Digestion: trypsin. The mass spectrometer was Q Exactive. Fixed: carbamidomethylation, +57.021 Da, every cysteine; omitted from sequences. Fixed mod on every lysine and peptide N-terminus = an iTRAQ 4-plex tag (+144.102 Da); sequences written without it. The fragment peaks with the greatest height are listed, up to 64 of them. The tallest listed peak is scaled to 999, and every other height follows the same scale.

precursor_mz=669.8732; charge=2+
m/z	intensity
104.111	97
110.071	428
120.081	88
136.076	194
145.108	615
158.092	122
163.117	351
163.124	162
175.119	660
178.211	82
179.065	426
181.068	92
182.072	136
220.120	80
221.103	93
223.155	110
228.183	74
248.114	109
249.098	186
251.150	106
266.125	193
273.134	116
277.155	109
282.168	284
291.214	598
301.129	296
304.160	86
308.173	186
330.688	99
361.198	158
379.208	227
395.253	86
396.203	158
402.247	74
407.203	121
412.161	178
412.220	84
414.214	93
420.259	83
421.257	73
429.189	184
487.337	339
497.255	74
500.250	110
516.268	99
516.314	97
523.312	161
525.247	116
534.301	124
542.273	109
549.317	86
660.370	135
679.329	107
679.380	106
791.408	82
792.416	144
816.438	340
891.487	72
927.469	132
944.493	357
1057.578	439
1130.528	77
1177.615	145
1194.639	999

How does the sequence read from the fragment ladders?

A neutral mass of 1337.732 Da follows from the precursor at m/z 669.8732 with charge 2+.

The y series is read from the C-terminus and starts from water plus a proton (19.018):
y1 175.119: +156.101 = R
y2 304.160: +129.041 = E
y4 516.314: +212.154 = a gap that could be L/I + V
y5 679.380: +163.066 = Y
y6 816.438: +137.058 = H
y7 944.493: +128.055 = Q
y8 1057.578: +113.085 = L/I
From the end of the y ladder to the whole peptide (MH+): 281.16 = H with the terminal +144.10

From the N-terminus, the b series, with one proton (1.007) as its origin:
b1 282.168: +281.161 = H with the terminal +144.10
b2 395.253: +113.085 = L/I
b3 523.312: +128.059 = Q
b4 660.370: +137.058 = H

So far the sequence reads HLQHY[212.154 Da]ER, with masses in place of the unread parts. L is written for L/I.

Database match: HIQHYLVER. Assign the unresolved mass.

212.154 Da is LV, whose residues add up to 212.152.
Its calculated mass is 1337.733 Da, and the precursor gives 1337.732.

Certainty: almost certain, 99%
Assignments: {"110.071": "H immonium", "136.076": "Y immonium", "145.108": "intact tag", "158.092": "y1-NH3", "175.119": "y1", "282.168": "b1", "304.160": "y2", "330.688": "b4++", "379.208": "internal IQH", "395.253": "b2", "412.220": "b5++", "414.214": "internal HYL", "429.189": "internal QHY", "516.314": "y4", "523.312": "b3", "542.273": "internal IQHY", "660.370": "b4", "679.380": "y5", "816.438": "y6", "927.469": "y7-NH3", "944.493": "y7", "1057.578": "y8"}